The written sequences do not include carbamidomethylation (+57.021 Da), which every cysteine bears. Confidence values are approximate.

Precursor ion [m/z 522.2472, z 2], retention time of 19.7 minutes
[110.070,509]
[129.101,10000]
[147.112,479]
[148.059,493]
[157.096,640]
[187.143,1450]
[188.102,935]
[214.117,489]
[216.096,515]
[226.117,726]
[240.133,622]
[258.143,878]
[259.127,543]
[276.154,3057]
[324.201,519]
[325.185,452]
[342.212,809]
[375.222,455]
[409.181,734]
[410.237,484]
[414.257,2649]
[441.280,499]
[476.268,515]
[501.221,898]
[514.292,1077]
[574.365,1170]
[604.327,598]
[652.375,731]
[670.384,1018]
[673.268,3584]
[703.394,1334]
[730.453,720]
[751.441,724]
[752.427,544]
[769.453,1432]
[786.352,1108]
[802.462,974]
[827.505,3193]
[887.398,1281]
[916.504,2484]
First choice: GVTIGDCGHK (almost certain, 99%)
Calculated monoisotopic mass: 1042.4866 Da; Error: -6.4 ppm; Matched intensity: 40%; Bonds covered: 5 of 9; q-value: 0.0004; Protein match: acyl-CoA oxidase (Fjoh_3394, A5FEF7)
Ions assigned: [(129.10, "a2"), (673.27, "y6"), (887.40, "y8"), (786.35, "y7"), (501.22, "y4"), (258.14, "b3"), (157.10, "b2"), (240.13, "b3-18"), (110.07, "immonium H"), (410.24, "b5-18"), (147.11, "y1")]
Likely also present: KNVVQTVKE (2+), giving y1 148.06, y2 276.15, b3 342.21, y3 375.22, b4 441.28, y4 476.27, y5 604.33, b6 670.38, y6 703.39, b7 769.45, y7 802.46, y8 916.50

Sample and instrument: Taxonomy: Flavobacterium johnsoniae UW101. Sample conditions: strain: UW101; material: soluble fraction; extract: SDS-PAGE gel bands, trypsin digest. The digest was prepared with trypsin. MS used: Orbitrap Fusion Lumos.